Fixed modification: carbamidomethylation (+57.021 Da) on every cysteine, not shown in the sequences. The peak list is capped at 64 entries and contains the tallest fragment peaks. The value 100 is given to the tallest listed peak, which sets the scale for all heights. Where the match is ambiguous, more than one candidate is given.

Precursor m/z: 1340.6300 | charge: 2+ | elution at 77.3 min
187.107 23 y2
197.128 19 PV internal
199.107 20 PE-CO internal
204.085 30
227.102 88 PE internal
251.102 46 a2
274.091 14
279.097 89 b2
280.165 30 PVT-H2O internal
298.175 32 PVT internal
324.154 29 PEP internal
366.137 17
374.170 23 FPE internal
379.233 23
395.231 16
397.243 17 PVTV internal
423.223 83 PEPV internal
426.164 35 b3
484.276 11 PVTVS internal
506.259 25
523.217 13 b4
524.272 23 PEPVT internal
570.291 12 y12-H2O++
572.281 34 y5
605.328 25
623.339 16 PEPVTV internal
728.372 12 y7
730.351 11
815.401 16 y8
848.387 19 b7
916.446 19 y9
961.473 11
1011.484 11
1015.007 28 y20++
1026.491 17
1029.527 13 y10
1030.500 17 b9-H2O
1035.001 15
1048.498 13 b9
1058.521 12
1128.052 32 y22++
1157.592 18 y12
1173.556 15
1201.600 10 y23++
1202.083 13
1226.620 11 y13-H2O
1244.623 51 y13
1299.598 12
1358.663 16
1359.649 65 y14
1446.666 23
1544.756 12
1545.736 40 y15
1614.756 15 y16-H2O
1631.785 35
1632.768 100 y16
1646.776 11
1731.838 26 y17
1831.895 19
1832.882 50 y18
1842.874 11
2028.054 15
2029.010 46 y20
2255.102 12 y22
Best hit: DYFPEPVTVSWN(+0.98)SGALTSGVHTFPA (prob. 99%)
PTMs: deamidation on N12
Chemical formula: C124H174N28O39
Precursor mass error: -1.4 ppm
Intensity explained: 75%
Backbone bonds with an ion: 17 of 24
Neutral mass: 2679.245 Da

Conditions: Taxonomy: Homo sapiens. Conditions of this sample: material: serum antibodies; clinical group: pemphigus; extract: desmoglein affinity-purified (bound) fraction; method: LC-MS/MS, Q Exactive Plus. The fragmentation method was HCD.